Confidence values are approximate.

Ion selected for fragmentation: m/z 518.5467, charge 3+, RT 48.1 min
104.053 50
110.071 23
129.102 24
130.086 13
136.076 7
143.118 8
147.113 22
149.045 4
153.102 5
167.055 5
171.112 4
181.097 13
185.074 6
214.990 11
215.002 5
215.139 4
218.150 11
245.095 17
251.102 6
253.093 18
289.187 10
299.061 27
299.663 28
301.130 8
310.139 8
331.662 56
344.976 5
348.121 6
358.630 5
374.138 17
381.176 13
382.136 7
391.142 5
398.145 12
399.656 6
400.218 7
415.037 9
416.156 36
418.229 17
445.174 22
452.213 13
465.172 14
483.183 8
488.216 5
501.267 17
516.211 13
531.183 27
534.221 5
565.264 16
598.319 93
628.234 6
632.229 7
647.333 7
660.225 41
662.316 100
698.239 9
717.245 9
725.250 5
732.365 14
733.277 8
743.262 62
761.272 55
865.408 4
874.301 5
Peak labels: y6 at 662.32, y6-CH4SO at 598.32, b6-H2O at 743.26, y6^2 at 331.66, b6 at 761.27, Imm-M at 104.05, b5 at 660.23, b3 at 416.16, y6-CH4SO^2 at 299.66, b4 at 531.18, y1-H2O at 129.10, Imm-H at 110.07, y1 at 147.11, PM[Oxidation]EA internal at 445.17, HD internal at 253.09, y5-CH4SO at 501.27, y4 at 418.23, PM[Oxidation] internal at 245.10, PM[Oxidation]E internal at 374.14, y5 at 565.26, y1-NH3 at 130.09, PM[Oxidation]EAA internal at 516.21, b3-H2O at 398.15, y2 at 218.15, y3 at 289.19, a6 at 733.28, YH internal at 301.13, HDET internal at 483.18, Imm-Y at 136.08, a5 at 632.23, y4-H2O at 400.22, HDE internal at 382.14, a2 at 251.10, M[Oxidation]EA internal at 348.12, b7-H2O at 874.30
Top candidate: DYHDETMPM[Oxidation]EAAK
Probability correct: 0.99
Mods: oxidation on M9
Precursor mass error: +0.6 ppm
Intensity explained: 79%
Backbone bonds with an ion: 10 of 12
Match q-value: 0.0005

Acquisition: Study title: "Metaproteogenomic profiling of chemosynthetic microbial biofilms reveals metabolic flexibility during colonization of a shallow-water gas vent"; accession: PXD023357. Experimental condition: organism: microbial mat metagenome (Epsilon- and Gammaproteobacteria); material: filamentous microbial biofilm; setting: shallow-water marine gas vent, about 3 m depth; extract: total protein, Laemmli buffer and urea, in-gel trypsin digest; method: label-free nanoLC-MS/MS, C18, Q Exactive HF, data-dependent acquisition. The digestion used trypsin.